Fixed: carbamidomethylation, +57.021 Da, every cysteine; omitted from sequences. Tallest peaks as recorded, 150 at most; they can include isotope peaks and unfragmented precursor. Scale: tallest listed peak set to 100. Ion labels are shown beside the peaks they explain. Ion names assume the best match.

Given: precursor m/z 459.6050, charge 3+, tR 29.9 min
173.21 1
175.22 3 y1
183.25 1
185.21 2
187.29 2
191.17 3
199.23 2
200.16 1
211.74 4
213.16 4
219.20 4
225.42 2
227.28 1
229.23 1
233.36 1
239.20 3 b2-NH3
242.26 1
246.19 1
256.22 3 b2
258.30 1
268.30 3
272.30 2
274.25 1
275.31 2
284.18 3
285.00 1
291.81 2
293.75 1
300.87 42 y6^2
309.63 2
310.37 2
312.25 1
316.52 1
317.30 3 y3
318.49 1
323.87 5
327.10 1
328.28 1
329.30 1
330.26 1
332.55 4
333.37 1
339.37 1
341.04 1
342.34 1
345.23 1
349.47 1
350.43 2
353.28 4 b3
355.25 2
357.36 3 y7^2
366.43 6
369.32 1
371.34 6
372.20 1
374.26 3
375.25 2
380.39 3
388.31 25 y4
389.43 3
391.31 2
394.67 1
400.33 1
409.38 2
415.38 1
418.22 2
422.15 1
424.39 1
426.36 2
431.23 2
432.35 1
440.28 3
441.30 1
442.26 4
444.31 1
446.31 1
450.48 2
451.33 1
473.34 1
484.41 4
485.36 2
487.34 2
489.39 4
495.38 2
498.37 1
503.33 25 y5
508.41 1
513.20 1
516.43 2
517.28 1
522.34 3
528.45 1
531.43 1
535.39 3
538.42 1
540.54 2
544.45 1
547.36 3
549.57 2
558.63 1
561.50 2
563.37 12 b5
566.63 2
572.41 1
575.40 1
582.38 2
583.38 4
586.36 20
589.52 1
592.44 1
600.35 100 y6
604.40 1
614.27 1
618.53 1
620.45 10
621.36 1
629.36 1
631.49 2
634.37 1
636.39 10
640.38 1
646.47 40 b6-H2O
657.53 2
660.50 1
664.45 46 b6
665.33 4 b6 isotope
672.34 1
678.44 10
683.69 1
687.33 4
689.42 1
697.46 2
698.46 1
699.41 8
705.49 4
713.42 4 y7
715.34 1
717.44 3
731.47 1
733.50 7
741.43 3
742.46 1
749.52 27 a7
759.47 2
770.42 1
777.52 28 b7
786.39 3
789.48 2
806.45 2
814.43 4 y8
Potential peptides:
1. VRPPLTLPDAAAR, near certain
Modifications: none
Explained intensity: 55%
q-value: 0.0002
Neutral mass: 1375.793 Da

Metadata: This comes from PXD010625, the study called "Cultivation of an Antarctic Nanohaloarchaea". Experimental condition: run type: fraction series; organism: Candidatus Nanohaloarchaeum antarcticus with Halorubrum lacusprofundi (enrichment co-culture); material: cells (whole cell protein extract); extract: SDS-PAGE gel slice, in-gel trypsin digest; fraction: gel slice below 52 kDa. Digestion was done with trypsin. Recorded on Orbitrap Fusion Lumos. Low-resolution MS/MS; allow 0.5 m/z on fragment masses.